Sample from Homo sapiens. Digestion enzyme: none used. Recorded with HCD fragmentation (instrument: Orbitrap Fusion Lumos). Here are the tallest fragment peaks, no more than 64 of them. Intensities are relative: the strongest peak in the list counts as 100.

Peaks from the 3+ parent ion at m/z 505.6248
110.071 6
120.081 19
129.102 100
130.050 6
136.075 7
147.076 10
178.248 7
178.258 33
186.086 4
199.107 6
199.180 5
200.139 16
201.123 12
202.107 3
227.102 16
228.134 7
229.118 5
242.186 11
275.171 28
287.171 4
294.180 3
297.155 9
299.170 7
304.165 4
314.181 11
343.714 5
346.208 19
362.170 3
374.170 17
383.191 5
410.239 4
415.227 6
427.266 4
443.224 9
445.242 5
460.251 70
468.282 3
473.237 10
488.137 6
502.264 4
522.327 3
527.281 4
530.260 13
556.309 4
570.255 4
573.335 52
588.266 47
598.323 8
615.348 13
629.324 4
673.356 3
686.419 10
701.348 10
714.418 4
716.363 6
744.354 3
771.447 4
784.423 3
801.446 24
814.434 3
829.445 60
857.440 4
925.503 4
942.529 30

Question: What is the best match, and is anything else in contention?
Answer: LKPEFVDIINAKQ
Estimated probability: 0.98

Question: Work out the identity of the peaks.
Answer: imm(F) = 120.081 | y1-NH3 = 130.050 | y1 = 147.076 | internal-NA = 186.086 | internal-PE-CO = 199.107 | internal-AK = 200.139 | internal-DI-CO = 201.123 | internal-PE = 227.102 | internal-IN = 228.134 | internal-DI = 229.118 | b2 = 242.186 | y2 = 275.171 | y5^2+ = 287.171 | b5-H2O^2+ = 299.170 | internal-NAK = 314.181 | y6^2+ = 343.714 | y3 = 346.208 | internal-FVD = 362.170 | internal-PEF = 374.170 | b7^2+ = 415.227 | internal-INAK = 427.266 | y4-NH3 = 443.224 | y4 = 460.251 | b4 = 468.282 | internal-PEFV = 473.237 | internal-KPEF = 502.264 | y5-NH3 = 556.309 | y5 = 573.335 | internal-PEFVD = 588.266 | b5-NH3 = 598.323 | b5 = 615.348 | y6 = 686.419 | internal-PEFVDI = 701.348 | b6 = 714.418 | y7-NH3 = 784.423 | y7 = 801.446 | b7 = 829.445 | b8-NH3 = 925.503 | b8 = 942.529

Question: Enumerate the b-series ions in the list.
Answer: b2, b4, b5, b6, b7 and b8.

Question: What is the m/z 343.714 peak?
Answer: At m/z 343.714 the ion is y6^2+, which denotes the last 6 residues (IINAKQ), charge 2+.

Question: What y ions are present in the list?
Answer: y1, y2, y3, y4, y5, y6 and y7.